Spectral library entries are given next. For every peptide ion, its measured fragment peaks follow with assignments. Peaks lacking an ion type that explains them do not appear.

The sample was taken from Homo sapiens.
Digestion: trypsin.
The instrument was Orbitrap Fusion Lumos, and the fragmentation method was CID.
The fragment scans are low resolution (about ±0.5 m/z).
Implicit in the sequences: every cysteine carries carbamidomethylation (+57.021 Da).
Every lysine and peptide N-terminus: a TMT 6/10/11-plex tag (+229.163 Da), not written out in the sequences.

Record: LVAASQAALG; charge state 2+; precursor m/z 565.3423
{189.2, 0.11} (y_2),
{584.4, 0.20} (b_4),
{799.5, 0.09} (b_6),
{870.7, 0.14} (b_7),
{941.7, 1.00} (b_8)
Confidence: confident, 99%

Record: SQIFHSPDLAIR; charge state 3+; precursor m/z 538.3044
{175.1, 0.02} (y_1),
{421.7, 0.26} (b_5++),
{445.7, 0.14} (y_8-H2O++),
{454.7, 0.10} (y_8++),
{465.4, 0.51} (b_6++),
{472.3, 0.14} (y_4),
{532.4, 1.00} (p-H2O+++),
{558.3, 0.12} (b_3),
{559.4, 0.02} (b_3 M+1),
{562.4, 0.10} (b_8-H2O++),
{571.3, 0.09} (b_8++),
{587.4, 0.03} (y_5),
{663.4, 0.07} (b_10++),
{684.4, 0.37} (y_6),
{685.4, 0.08} (y_6 M+1),
{705.4, 0.25} (b_4),
{706.4, 0.06} (b_4 M+1),
{771.4, 0.23} (y_7),
{772.5, 0.04} (y_7 M+1),
{842.5, 0.02} (b_5),
{908.6, 0.05} (y_8)
Confidence: confident, 99%

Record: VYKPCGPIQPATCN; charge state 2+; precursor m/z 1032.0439
{492.3, 0.04} (b_2),
{544.2, 0.04} (y_5-H2O),
{545.2, 0.18} (y_5-NH3),
{562.1, 0.29} (y_5),
{563.1, 0.03} (y_5 M+1),
{672.2, 0.06} (y_6-H2O),
{673.4, 0.13} (y_6-NH3),
{687.5, 0.19} (b_8++),
{690.4, 0.05} (y_6),
{751.4, 0.94} (b_9++),
{821.5, 0.07} (a_3),
{835.5, 0.41} (b_11++),
{849.7, 0.66} (b_3),
{883.4, 0.03} (y_8-NH3),
{885.9, 0.32} (b_12++),
{940.5, 0.05} (y_9-NH3),
{957.1, 0.18} (b_13-H2O++ or y_9),
{966.1, 0.26} (b_13++),
{1106.6, 0.05} (b_5),
{1163.6, 0.11} (b_6),
{1197.5, 0.15} (y_11-NH3),
{1214.6, 0.23} (y_11),
{1215.6, 0.07} (y_11 M+1),
{1345.9, 0.04} (a_8),
{1373.8, 0.33} (b_8),
{1374.7, 0.08} (b_8 M+1),
{1473.9, 0.04} (a_9),
{1501.9, 1.00} (b_9),
{1503.0, 0.23} (b_9 M+1),
{1571.8, 0.04} (y_12),
{1669.9, 0.03} (b_11),
{1717.8, 0.05} (y_13-NH3),
{1734.8, 0.05} (y_13),
{1735.8, 0.04} (y_13 M+1)
Confidence: confident, 99%